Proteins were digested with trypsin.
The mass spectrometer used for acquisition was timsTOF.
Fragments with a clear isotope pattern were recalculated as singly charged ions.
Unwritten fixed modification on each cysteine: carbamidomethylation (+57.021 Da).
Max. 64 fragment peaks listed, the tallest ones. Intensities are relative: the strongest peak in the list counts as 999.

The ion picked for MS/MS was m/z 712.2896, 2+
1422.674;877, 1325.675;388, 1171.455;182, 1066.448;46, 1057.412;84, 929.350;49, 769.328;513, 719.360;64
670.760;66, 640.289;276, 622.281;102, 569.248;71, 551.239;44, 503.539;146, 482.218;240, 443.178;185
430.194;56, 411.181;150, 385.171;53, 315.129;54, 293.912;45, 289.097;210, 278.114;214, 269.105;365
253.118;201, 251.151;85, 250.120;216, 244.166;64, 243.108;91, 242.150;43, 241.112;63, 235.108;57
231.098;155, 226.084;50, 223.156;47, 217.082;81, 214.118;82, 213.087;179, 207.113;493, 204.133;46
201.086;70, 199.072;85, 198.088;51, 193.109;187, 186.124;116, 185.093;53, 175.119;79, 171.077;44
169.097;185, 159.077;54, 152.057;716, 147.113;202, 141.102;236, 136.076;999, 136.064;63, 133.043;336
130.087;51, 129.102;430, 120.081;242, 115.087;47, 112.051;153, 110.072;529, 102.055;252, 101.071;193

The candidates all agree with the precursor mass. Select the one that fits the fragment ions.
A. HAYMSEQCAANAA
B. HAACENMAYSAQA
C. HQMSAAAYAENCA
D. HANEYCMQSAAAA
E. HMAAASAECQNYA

(E)

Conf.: 99%
Ion assignments: 101.071 imm. Q, 102.055 imm. E, 110.072 imm. H, 133.043 imm. C(cam), 136.076 imm. Y, 214.118 internal AAA, 235.108 y2-H2O, 241.112 a2, 253.118 y2, 269.105 b2, 385.171 b8++, 411.181 b4, 482.218 b5, 551.239 b6-H2O, 569.248 b6, 622.281 b7-H2O, 640.289 b7, 769.328 b8, 929.350 b9, 1057.412 b10, 1171.455 b11